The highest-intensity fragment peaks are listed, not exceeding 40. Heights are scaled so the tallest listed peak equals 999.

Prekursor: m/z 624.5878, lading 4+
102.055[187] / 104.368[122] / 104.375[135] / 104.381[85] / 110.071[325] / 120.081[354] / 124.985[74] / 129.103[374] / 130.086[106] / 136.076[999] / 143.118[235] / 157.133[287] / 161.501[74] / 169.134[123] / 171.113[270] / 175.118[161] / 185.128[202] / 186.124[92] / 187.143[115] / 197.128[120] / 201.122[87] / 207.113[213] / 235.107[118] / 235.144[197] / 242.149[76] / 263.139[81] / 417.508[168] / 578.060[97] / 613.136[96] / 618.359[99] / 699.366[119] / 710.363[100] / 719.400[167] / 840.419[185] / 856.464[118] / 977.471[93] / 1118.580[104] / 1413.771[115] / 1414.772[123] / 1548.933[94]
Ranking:
- LAYVSFESGKPVVYVHTLATSAR, 0.90
Intensity explained: 61%; Backbone bonds with an ion: 7 of 22; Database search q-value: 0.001; From protein: Tol-Pal system protein TolB (tolB, Q7WFN4); Position in protein: 223-245; Taxon: Bordetella bronchiseptica; Neutral mass: 2494.322 Da
Fragment matches: [(136.08, "imm. Y"), (120.08, "imm. F"), (110.07, "imm. H"), (157.13, "a2+"), (207.11, "internal AY-CO"), (185.13, "b2+"), (235.14, "internal YV-CO"), (102.06, "imm. E"), (719.40, "y7+"), (175.12, "y1+"), (169.13, "internal PV-CO"), (1414.77, "y13+ isotope"), (197.13, "internal PV"), (856.46, "y8+"), (235.11, "internal AY"), (1413.77, "y13+"), (1118.58, "y10+"), (618.36, "y6+"), (186.12, "internal GK"), (263.14, "internal YV")]

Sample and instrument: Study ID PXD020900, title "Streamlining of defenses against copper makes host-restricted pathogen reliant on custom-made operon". Sample organism: Bordetella bronchiseptica. The sample: material: cells; medium: Stainer-Scholte medium. Digest: trypsin. The data come from Q Exactive.